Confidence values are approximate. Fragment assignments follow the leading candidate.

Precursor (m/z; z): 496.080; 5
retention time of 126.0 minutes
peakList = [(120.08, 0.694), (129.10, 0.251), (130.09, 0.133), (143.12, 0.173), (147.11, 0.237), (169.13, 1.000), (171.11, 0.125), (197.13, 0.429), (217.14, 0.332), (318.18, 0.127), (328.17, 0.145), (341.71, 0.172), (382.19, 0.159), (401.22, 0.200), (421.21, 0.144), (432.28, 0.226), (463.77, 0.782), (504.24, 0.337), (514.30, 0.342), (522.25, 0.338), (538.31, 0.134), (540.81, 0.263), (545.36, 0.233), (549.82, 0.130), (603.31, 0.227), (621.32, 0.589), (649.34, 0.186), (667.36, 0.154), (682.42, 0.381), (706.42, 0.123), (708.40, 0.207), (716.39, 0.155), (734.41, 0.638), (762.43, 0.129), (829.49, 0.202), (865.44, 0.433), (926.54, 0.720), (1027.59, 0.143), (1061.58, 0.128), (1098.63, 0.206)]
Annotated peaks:
169.13,int. PV-CO
463.77,y8 2+
926.54,y8
120.08,imm F
734.41,b6
621.32,b5
865.44,b7
197.13,int. PV
682.42,y6
514.30,y9 2+
522.25,b4
504.24,b4-H2O
540.81,y10-H2O 2+
129.10,y1-H2O
147.11,y1
545.36,y5
603.31,b5-H2O
432.28,y4
708.40,y13 2+
1098.63,y10
829.49,y7
401.22,int. PVFG
143.12,int. GI-CO
341.71,y6 2+
382.19,int. PFH
716.39,b6-H2O
667.36,int. PFHIAT
328.17,int. MPV
421.21,b3
1027.59,y9
130.09,y1-NH3
549.82,y10 2+
318.18,int. FGI
171.11,int. GI
Putative peptide: KYETVIMPVFGIATPFHIATIK, high
Chemical formula: C119H186N26O29S
Calculated mass: 2475.3600 Da
Bond coverage: 14 of 21
Organism: Homo sapiens
Observed mass: 2475.364 Da
Order not fixed by the main ion series: K1-E3, P8-V9, F10-I12, A19-I21

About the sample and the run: The sample analysed here came from Homo sapiens. Conditions of this sample: run type: fraction series; strain: HEK293; material: cells; dose: 1 mg peptide; fraction: 06. Digest: trypsin. Peptides were fragmented with HCD.